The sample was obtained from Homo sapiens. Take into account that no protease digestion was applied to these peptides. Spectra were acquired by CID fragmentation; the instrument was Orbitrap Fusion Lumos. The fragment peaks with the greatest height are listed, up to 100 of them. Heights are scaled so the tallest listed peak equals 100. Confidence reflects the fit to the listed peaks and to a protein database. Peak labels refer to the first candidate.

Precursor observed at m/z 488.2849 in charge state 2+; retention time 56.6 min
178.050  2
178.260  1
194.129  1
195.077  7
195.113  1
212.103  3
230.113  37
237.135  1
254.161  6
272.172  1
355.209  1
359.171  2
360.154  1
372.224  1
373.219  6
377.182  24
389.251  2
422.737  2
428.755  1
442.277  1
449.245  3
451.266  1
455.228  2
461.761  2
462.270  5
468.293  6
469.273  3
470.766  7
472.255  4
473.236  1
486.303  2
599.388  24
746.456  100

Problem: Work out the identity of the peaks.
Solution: 389.251 = y3 +RTI, 486.303 = y4 +P, 599.388 = y5 +L, 746.456 = y6 +F, 230.113 = b2 +TQ, 377.182 = b3 +F, 422.737 = b7^2, 372.224 = y3-NH3, 468.293 = y4-H2O, 469.273 = y4-NH3, 428.755 = y7-H2O^2, 212.103 = b2-H2O, 359.171 = b3-H2O, 360.154 = b3-NH3, 472.255 = b4-H2O, 473.236 = b4-NH3, 254.161 = int. PR, 355.209 = int. PRT

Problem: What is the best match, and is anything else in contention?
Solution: TQFLPRTI [firm]

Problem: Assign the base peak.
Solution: That peak, m/z 746.456, is y6: the last 6 residues (FLPRTI), charge 1+.

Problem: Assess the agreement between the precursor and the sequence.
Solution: With a calculated m/z of 488.2847, the error comes to +0.3 ppm.

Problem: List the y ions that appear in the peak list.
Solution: y3, y4, y5 and y6.